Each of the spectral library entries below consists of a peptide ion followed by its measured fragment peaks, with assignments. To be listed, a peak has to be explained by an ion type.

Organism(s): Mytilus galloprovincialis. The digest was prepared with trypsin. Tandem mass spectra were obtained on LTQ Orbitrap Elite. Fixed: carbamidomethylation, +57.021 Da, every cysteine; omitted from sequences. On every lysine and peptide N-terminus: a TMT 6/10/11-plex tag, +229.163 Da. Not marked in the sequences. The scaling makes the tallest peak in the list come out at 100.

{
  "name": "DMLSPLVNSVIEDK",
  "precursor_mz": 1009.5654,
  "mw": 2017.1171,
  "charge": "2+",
  "peaks": [[230.169, 88, "cleaved tag"], [345.196, 100, "b1"], [376.276, 65, "y1"], [476.238, 83, "b2"], [491.301, 32, "y2"], [561.323, 53, "a3"], [589.323, 97, "b3"], [676.352, 86, "b4"], [733.433, 62, "y4"], [886.488, 43, "b6"], [1342.787, 65, "y10"]]
}
Chance of being right: 99%

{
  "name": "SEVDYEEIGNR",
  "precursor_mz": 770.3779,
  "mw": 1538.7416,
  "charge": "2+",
  "peaks": [[102.055, 9, "Imm-E"], [136.076, 16, "Imm-Y"], [158.093, 8, "y1-NH3"], [175.119, 33, "y1"], [230.171, 43, "cleaved tag"], [272.137, 8, "y2-NH3"], [289.209, 7, "a1"], [317.204, 9, "b1"], [329.159, 9, "y3-NH3"], [346.185, 7, "y3"], [418.251, 5, "a2"], [422.156, 6, "internal-YEE"], [446.245, 16, "b2"], [459.268, 28, "y4"], [537.186, 7, "internal-DYEE"], [545.313, 21, "b3"], [588.312, 17, "y5"], [660.341, 80, "b4"], [717.351, 4, "y6"], [795.412, 5, "a5"], [823.406, 29, "b5"], [880.419, 100, "y7"], [924.453, 14, "a6"], [952.449, 44, "b6"], [978.419, 5, "y8-NH3"], [995.447, 18, "y8"], [1053.497, 11, "a7"], [1081.490, 55, "b7"], [1094.509, 23, "y9"], [1194.564, 7, "b8"], [1223.556, 11, "y10"]]
}
Chance of being right: 99%

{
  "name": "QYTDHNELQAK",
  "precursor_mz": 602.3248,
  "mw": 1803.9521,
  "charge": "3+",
  "peaks": [[101.070, 3, "Imm-Q"], [110.071, 68, "Imm-H"], [136.075, 3, "Imm-Y"], [225.097, 3, "internal-DH-CO"], [230.170, 38, "cleaved tag"], [253.093, 3, "internal-DH"], [358.228, 13, "b1"], [376.275, 21, "y1"], [447.312, 22, "y2"], [521.290, 6, "b2"], [558.343, 9, "y3-NH3"], [575.371, 23, "y3"], [594.343, 4, "a3"], [622.338, 4, "b3"], [688.455, 16, "y4"], [737.365, 100, "b4"], [817.495, 4, "y5"], [846.427, 4, "a5"], [874.423, 10, "b5"], [931.534, 6, "y6"]]
}
Chance of being right: 99%